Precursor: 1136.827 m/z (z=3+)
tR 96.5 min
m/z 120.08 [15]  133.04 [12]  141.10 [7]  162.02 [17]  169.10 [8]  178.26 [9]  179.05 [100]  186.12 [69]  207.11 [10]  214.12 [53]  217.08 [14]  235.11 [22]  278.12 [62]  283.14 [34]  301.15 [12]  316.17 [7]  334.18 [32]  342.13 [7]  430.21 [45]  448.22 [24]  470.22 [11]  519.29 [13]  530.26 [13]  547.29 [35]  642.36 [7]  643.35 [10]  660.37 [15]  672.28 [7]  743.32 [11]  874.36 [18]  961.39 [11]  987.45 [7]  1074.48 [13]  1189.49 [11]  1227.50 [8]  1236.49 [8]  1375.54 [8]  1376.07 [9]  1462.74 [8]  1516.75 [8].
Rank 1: NVSFVLPDEKSDAMSIDEEDKDSESFSEVC[+57.0215] - tentative
Observed mass: 3407.459 Da
Ion assignments:
- 179.05: y1
- 278.12: y2
- 214.12: b2
- 301.15: b3
- 448.22: b4
- 547.29: b5
- 660.37: b6
- 283.14: b3-H2O
- 430.21: b4-H2O
- 530.26: b5-NH3
- 642.36: b6-H2O
- 643.35: b6-NH3
- 186.12: a2
- 519.29: a5
- 207.11: internal SF-CO
- 217.08: internal SE
- 235.11: internal SF
- 316.17: internal VSF-H2O
- 334.18: internal VSF
- 342.13: internal PDE
- 470.22: internal PDEK
- 672.28: internal PDEKSD
- 120.08: F immonium
- 133.04: C(cam) immonium

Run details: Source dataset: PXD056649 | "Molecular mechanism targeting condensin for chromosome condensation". The origin of the sample is Saccharomyces cerevisiae. Experimental condition: material: recombinant full-length Sgo1 with condensin holo-complex; treatment: BS3 crosslinking; extract: gel band, GluC then trypsin digest. Protein digestion was performed with trypsin. Note that the instrument was Orbitrap Fusion Lumos.